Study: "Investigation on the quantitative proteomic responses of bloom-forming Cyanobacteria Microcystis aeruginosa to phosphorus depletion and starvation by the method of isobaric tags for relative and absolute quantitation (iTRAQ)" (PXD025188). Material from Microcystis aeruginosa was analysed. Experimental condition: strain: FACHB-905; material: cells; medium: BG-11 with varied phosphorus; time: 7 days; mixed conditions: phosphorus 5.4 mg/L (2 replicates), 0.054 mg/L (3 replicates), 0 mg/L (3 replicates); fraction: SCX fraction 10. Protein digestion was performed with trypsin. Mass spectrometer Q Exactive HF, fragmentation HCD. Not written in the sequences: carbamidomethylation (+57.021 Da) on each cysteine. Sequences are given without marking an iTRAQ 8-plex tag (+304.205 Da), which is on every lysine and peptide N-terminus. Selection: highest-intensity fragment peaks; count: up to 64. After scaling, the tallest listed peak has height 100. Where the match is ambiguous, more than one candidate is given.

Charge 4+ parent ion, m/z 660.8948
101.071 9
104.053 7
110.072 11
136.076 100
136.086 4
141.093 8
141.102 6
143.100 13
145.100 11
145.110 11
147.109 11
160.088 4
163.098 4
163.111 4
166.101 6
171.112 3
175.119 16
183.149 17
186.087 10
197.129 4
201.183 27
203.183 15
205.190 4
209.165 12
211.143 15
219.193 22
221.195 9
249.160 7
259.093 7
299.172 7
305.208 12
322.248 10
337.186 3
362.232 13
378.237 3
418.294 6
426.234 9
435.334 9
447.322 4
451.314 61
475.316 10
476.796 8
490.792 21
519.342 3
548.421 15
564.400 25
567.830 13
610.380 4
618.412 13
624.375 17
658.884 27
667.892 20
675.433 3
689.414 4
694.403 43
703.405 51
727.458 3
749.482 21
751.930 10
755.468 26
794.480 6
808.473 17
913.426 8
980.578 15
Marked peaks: 136.076 (imm. Y), 451.314 (y1), 703.405 (b11++), 694.403 (b11-H2O++), 658.884 (b10-H2O++), 755.468 (b4), 564.400 (y2), 490.792 (b6++), 749.482 (y4), 667.892 (b10++), 808.473 (b13++), 183.149 (internal PL-CO), 624.375 (b9++), 980.578 (b6), 211.143 (internal PL), 618.412 (b3), 567.830 (b8++), 110.072 (imm. H), 751.930 (b12++), 186.087 (internal GQ), 101.071 (imm. Q), 426.234 (internal PGLSA), 299.172 (internal LGQ), 519.342 (b2), 675.433 (y3-NH3), 378.237 (b4++), 171.112 (internal GL)
What it could be:
  TLVHPQPGLSAPLYLGQIK [98%]
PTMs: only the fixed ones
Monoisotopic mass: 2639.5624 Da
Mass error: -4.7 ppm
Share of listed intensity explained: 64%
Cleavages seen: 13 of 18
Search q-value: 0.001
Protein match: Ycf51-like protein (MAE_25780, B0JIA2)
Protein's organism: Microcystis aeruginosa
Neutral mass: 2639.550 Da
Order not shown by the fragments: T1-L2, P5-Q6, P7-G8, Y14-L15, G16-Q17